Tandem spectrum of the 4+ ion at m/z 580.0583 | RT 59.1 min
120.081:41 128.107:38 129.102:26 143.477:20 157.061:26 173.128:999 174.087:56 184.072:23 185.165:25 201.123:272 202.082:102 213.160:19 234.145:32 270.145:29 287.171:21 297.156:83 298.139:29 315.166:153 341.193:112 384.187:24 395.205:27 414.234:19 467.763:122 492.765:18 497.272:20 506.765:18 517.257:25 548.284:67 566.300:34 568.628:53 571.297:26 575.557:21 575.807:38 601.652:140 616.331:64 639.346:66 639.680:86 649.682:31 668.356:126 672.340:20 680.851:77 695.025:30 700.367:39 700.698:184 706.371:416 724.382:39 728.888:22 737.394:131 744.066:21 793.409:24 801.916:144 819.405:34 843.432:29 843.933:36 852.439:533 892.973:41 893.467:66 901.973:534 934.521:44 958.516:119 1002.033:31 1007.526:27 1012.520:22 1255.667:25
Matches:
1. SLNSIVTELENK[Carbamidomethyl]RIDWQSK (0.50)
2. SLNSIVTELENKRID[Carbamidomethyl]WQSK (0.20)
3. another sequence or form (0.30)
Same sequence; the site is what is uncertain.
Peak identities (best match): {"234.145": "y2", "548.284": "y4", "616.331": "y9++", "680.851": "y10++", "737.394": "y11++", "801.916": "y12++", "852.439": "y13++", "568.628": "y13+++", "901.973": "y14++", "601.652": "y14+++", "958.516": "y15++", "639.346": "y15+++", "1002.033": "y16++", "668.356": "y16+++", "706.371": "y17+++", "744.066": "y18+++", "201.123": "b2", "315.166": "b3", "724.382": "b18+++", "129.102": "y1-H2O", "672.340": "y10-NH3++", "793.409": "y12-NH3++", "843.432": "y13-H2O++", "843.933": "y13-NH3++", "892.973": "y14-H2O++", "893.467": "y14-NH3++", "297.156": "b3-H2O", "298.139": "b3-NH3", "384.187": "b4-H2O", "497.272": "b5-H2O", "173.128": "a2", "287.171": "a3", "575.557": "parent-H2O++++", "575.807": "parent-NH3++++", "174.087": "internal NS-CO", "184.072": "internal NS-H2O", "185.165": "internal IV-CO", "202.082": "internal NS", "213.160": "internal IV", "414.234": "internal NSIV", "571.297": "internal RIDW", "639.680": "y15+++ M+1"}

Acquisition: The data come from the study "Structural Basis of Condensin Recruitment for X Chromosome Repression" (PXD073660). The specimen is from Caenorhabditis elegans. Recorded for this sample: treatment: BS3 cross-linking; dose: 0.5 mM BS3; extract: in-gel trypsin digest of cross-linked bands. The peptides come from proteins digested with trypsin. Acquired on Orbitrap Ascend.